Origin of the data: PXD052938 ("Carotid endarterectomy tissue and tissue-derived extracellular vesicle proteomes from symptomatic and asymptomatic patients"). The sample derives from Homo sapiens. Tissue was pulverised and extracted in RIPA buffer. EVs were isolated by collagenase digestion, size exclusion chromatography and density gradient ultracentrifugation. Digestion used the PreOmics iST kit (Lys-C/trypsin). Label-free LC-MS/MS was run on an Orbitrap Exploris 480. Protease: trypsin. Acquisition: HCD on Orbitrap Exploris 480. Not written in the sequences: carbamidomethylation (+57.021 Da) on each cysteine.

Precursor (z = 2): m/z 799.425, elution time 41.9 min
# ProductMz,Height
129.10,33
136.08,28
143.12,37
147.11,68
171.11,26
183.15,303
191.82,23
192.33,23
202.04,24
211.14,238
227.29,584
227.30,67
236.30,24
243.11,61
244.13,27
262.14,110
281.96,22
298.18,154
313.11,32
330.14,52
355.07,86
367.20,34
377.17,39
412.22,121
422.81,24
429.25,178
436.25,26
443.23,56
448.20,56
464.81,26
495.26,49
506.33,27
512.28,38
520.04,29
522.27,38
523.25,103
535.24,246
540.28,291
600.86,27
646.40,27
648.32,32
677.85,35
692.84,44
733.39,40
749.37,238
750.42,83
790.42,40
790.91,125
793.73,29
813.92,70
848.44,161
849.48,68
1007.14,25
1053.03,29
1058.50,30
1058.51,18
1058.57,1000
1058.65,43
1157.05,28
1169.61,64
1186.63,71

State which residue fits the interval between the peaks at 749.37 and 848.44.
A difference of 99.07 is observed; it matches valine (V), residue mass 99.07.

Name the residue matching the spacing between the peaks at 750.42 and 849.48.
Gap: 99.06 | Match: valine (V) | Residue mass: 99.07

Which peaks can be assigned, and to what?
147.11 y1, 262.14 y2, 377.17 y3, 448.20 y4, 535.24 y5, 648.32 y6, 749.37 y7, 848.44 y8, 1058.57 y10, 1186.63 y11, 211.14 b2, 298.18 b3, 412.22 b4, 540.28 b5, 750.42 b7, 849.48 b8, 129.10 y1-H2O, 244.13 y2-H2O, 1169.61 y11-NH3, 522.27 b5-H2O, 523.25 b5-NH3, 733.39 b7-NH3, 183.15 a2, 512.28 a5, 790.42 prec-H2O++, 790.91 prec-NH3++, 243.11 internal-NQ, 330.14 internal-SNQ, 443.23 internal-LSNQ

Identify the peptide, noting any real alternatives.
PLSNQPIVTISADDK
Posterior probability: 99%